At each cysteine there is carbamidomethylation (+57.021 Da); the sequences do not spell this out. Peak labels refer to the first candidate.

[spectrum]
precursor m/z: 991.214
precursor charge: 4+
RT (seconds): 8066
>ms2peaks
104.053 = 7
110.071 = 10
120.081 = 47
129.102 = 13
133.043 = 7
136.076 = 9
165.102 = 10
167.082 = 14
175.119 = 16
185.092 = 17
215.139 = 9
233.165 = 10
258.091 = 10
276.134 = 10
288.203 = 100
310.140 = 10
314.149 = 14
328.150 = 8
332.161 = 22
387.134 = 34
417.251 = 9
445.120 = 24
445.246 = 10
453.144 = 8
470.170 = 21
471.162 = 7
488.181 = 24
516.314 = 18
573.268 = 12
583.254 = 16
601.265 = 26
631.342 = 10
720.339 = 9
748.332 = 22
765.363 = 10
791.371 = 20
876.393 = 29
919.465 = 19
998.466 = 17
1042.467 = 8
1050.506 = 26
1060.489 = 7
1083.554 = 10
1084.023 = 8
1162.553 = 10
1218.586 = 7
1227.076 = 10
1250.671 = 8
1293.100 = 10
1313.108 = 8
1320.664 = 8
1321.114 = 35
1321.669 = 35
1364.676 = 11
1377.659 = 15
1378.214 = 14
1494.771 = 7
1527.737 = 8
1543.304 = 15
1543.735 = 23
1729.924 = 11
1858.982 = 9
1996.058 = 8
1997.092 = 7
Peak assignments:
175.119,y1 +R
288.203,y2 +I
516.314,y4 +ID
631.342,y5 +D
791.371,y6 +C
919.465,y7 +K
1050.506,y8 +M
1364.676,y11 +NSI
1527.737,y12 +Y
998.466,y16^2
1162.553,y20^2
1227.076,y21^2 +E
1321.114,y23^2 +GM
258.091,b2 +CP
387.134,b3 +E
488.181,b4 +T
601.265,b5 +L
748.332,b6 +F
876.393,b7 +Q
1060.489,b9 +PS
1377.659,b12 +FIG
470.170,b4-18
583.254,b5-18
1042.467,b9-18
133.043,a1
573.268,a5
720.339,a6
167.082,internal-PS-18
185.092,internal-PS
215.139,internal-TL
276.134,internal-FQ
310.140,internal-PET-18
314.149,internal-PSF-18
328.150,internal-PET
332.161,internal-PSF
445.246,internal-PSFI
104.053,imm(M)
110.071,imm(H)
120.081,imm(F)
136.076,imm(Y)
Hits:
1. CPETLFQPSFIGMESAGIHETTYNSIMKCDIDIR at M+1: 90%
Mods: only the fixed ones; Elemental formula: C171H266N44O56S4; Intensity explained: 72%; Measured neutral mass: 3960.827 Da (M+1 peak); Order taken from the database: C1-P2, P8-S9, F10-I11, S15-I18, H19-T22, N24-I26, I31-D32

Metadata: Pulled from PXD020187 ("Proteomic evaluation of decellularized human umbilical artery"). Sample origin: Homo sapiens. Digested with trypsin. MS instrument: LTQ | fragmentation: HCD.